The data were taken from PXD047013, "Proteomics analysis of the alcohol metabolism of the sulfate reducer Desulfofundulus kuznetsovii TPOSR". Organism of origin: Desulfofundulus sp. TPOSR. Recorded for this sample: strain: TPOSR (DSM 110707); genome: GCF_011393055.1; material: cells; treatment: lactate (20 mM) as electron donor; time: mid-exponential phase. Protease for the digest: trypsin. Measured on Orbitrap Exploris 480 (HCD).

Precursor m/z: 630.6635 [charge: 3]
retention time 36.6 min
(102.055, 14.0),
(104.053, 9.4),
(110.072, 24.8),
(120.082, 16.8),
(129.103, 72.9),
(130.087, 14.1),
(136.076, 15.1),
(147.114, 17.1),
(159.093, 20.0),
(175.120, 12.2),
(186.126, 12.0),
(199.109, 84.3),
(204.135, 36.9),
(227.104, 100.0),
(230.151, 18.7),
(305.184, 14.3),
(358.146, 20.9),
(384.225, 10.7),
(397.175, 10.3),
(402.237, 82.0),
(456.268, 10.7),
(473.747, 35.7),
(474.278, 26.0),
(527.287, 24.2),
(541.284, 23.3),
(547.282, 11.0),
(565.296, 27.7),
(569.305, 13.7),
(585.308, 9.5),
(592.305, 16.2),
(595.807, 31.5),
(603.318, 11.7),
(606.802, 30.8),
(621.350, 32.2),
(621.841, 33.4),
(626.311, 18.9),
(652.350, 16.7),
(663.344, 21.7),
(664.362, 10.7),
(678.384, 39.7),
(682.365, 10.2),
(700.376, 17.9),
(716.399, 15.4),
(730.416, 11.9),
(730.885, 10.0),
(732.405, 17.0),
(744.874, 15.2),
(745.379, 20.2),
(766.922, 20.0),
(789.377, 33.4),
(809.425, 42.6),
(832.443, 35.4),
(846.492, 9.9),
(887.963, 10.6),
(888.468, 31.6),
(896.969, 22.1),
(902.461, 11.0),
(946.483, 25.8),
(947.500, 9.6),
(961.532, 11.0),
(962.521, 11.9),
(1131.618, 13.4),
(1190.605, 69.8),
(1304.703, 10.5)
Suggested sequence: PEMTKLPFHMLYPTGK
Confidence in the match: 99%
Other contenders: none in contention
Modified residues: none
Chemical formula: C88H136N20O22S2
Backbone bonds with an ion: 15 of 15
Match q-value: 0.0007
Source protein: Quinate 5-dehydrogenase (SAMN02745219_02477, A0A1M6J0P5)
Protein positions: 171-186
Observed mass: 1888.969 Da
Cleavage: one end was not made by the enzyme
Stretches of unproven order: none
Assigned peaks: 102.055 [imm E], 104.053 [imm M], 110.072 [imm H], 120.082 [imm F], 129.103 [y1-H2O], 130.087 [y1-NH3], 136.076 [imm Y], 147.114 [y1], 186.126 [y2-H2O], 199.109 [a2], 204.135 [y2], 227.104 [b2], 230.151 [TK internal], 305.184 [y3], 358.146 [b3], 384.225 [y4-H2O], 402.237 [y4], 473.747 [y8²⁺], 474.278 [MTKL internal], 541.284 [b9²⁺], 547.282 [y9²⁺], 565.296 [y5], 595.807 [y10²⁺], 606.802 [b10²⁺], 626.311 [PFHML internal], 652.350 [y11²⁺], 663.344 [b11²⁺], 678.384 [y6], 682.365 [b6-H2O], 700.376 [b6], 716.399 [y12²⁺], 744.874 [b12²⁺], 745.379 [b12²⁺ 13C], 766.922 [y13²⁺], 789.377 [PFHMLY internal], 809.425 [y7], 832.443 [y14²⁺], 887.963 [y15-H2O²⁺], 896.969 [y15²⁺], 946.483 [y8], 1190.605 [y10]